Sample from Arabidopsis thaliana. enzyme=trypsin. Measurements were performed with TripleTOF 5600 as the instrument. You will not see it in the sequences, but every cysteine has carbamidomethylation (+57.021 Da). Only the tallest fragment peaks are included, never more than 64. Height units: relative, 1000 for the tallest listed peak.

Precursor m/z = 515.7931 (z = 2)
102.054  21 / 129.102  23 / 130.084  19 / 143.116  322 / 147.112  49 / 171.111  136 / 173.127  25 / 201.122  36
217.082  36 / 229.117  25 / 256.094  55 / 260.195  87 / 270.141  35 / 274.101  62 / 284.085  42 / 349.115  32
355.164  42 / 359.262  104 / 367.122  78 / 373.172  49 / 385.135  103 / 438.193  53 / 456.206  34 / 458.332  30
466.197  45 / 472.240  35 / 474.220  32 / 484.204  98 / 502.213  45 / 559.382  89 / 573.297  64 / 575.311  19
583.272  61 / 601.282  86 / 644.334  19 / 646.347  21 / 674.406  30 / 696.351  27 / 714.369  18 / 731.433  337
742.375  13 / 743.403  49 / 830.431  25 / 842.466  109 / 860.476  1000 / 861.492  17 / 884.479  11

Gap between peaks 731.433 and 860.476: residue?
Difference 129.043, in line with glutamate (E) (residue mass 129.043).

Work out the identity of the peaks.
147.112: y1; 260.195: y2; 359.262: y3; 458.332: y4; 559.382: y5; 674.406: y6; 731.433: y7; 860.476: y8; 171.111: b2; 884.479: b9; 129.102: y1-H2O; 130.084: y1-NH3; 842.466: y8-H2O; 143.116: a2; 173.127: TV-CO internal; 201.122: TV internal; 217.082: DT internal; 229.117: VE internal; 256.094: GDT-H2O internal; 274.101: GDT internal; 373.172: GDTV internal; 102.054: Imm-E

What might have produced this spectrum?
AVEGDTVVIK
ID confidence: 99%
Other possibilities: none

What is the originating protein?
Inactive exonuclease DIS3L2 (SOV, Q0WPN0), residues 203 to 212 (other genes whose proteins hold it: 2).

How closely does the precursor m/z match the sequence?
The deviation from the calculated m/z of 515.7926 is +1.0 ppm.

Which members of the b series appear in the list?
b2 and b9.

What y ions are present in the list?
y1, y2, y3, y4, y5, y6, y7 and y8.